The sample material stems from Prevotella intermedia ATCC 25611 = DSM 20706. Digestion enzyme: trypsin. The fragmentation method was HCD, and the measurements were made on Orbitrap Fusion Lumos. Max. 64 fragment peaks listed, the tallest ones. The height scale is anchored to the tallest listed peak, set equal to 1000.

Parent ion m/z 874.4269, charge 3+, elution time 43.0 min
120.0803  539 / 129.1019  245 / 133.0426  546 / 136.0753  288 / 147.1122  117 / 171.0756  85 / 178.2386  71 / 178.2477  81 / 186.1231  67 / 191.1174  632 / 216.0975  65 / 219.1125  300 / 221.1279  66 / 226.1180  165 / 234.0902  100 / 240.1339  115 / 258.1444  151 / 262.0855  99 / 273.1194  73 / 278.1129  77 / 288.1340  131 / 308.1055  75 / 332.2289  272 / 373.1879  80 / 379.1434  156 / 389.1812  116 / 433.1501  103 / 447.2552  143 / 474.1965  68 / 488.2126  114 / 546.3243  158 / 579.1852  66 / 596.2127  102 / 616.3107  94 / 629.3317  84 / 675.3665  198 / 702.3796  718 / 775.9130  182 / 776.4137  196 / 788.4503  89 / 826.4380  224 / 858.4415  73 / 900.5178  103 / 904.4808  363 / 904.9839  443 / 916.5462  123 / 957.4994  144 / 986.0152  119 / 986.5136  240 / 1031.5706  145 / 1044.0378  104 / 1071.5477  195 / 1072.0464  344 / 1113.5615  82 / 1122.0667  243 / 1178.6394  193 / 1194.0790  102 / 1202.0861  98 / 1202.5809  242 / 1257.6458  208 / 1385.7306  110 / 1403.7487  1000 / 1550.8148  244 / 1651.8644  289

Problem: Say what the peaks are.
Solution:
  1403.7487 y12+
  702.3796 y12++
  191.1174 a2+
  133.0426 immonium C(cam)
  120.0803 immonium F
  904.9839 y16++ 13C
  904.4808 y16++
  1072.0464 y19++ 13C
  219.1125 b2+
  1651.8644 y14+
  136.0753 immonium Y
  332.2289 y3+
  129.1019 y1-H2O+
  1550.8148 y13+
  1122.0667 y20++
  1202.5809 y21++ 13C
  986.5136 y17++ 13C
  826.4380 y14++
  675.3665 y6+
  776.4137 y13++ 13C
  1071.5477 y19++
  1178.6394 y10+
  775.9130 y13++
  226.1180 int PQ
  546.3243 y5+
  379.1434 b3+
  258.1444 int GVT
  1031.5706 y9+
  447.2552 y4+
  916.5462 y8+
  986.0152 y17++
  147.1122 y1+
  240.1339 int GVT-H2O
  488.2126 int PQFD
  1385.7306 y12-H2O+
  433.1501 int C[+57.0215]TGN
  234.0902 int C[+57.0215]T-CO
  262.0855 int C[+57.0215]T
  1202.0861 y21++
  616.3107 int PQFDK
  788.4503 y7+
  1113.5615 y20-NH3++
  373.1879 int FPQ
  278.1129 int NY
  308.1055 int FC[+57.0215]
  273.1194 int TGN
  186.1231 int GK

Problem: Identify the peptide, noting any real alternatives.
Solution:
1. AFC[+57.0215]TGNYGVTFPQFDKIEVN[+0.9840]GKK, 0.99

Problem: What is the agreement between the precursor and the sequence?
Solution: Against the calculated m/z of 874.4283, the error is -1.6 ppm.

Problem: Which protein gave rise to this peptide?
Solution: Glutathione peroxidase (CLI71_04065, A0A2A6EGE0), residues 99 to 121; the same sequence is also encoded elsewhere (other genes: 7).

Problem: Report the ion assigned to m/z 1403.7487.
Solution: The m/z 1403.7487 peak is y12+, meaning the last 12 residues (PQFDKIEVNGKK), charge 1+.

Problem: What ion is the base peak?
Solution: Ion y12+ is the peak at m/z 1403.7487: the last 12 residues (PQFDKIEVNGKK), charge 1+.